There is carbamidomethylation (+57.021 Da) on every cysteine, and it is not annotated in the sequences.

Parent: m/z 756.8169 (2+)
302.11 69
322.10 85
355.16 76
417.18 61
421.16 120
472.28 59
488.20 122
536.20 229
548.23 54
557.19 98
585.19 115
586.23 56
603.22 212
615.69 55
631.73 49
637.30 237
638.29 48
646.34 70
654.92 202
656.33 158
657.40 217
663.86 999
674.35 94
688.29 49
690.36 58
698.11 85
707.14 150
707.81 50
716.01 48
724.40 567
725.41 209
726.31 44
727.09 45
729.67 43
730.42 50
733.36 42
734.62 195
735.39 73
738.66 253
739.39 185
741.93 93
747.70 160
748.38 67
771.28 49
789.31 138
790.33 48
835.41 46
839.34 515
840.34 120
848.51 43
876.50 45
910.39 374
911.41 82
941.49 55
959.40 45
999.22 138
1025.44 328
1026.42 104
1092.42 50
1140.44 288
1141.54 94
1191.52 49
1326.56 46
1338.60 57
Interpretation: VSWDDADSTDVM[+15.9949]R (almost certain)
PTMs: oxidation on M12
Elemental formula: C61H93N17O26S
Cleavages seen: 11 of 12
Species: Trypanosoma brucei
Measured neutral mass: 1511.619 Da
Cleavage: one end was not made by the enzyme
Order not shown by the fragments: V1-S2
Fragment matches: 322.10 y2; 355.16 b3-H2O; 421.16 y3; 488.20 b4; 536.20 y4; 585.19 b5-H2O; 603.22 b5; 637.30 y5; 638.29 y5 iso1; 646.34 a6; 654.92 y11-H2O^2+; 656.33 b6-H2O; 663.86 y11^2+; 674.35 b6; 724.40 y6; 725.41 y6 iso1; 747.70 parent-H2O^2+; 771.28 b7-H2O; 789.31 b7; 790.33 b7 iso1; 839.34 y7; 840.34 y7 iso1; 910.39 y8; 911.41 y8 iso1; 959.40 b9-H2O; 1025.44 y9; 1026.42 y9 iso1; 1092.42 b10; 1140.44 y10; 1141.54 y10 iso1; 1191.52 b11; 1326.56 y11; 1338.60 b12

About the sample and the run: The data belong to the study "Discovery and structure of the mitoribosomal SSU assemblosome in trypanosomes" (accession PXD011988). Sample source (organism): Trypanosoma brucei brucei TREU927. Sample conditions: strain: TREU927; material: affinity-purified mitoribosomal small subunit assembly intermediate. Proteins were subjected to digestion with trypsin. Analysis was carried out on LTQ Orbitrap Elite. The fragment scans are low resolution (about ±0.5 m/z).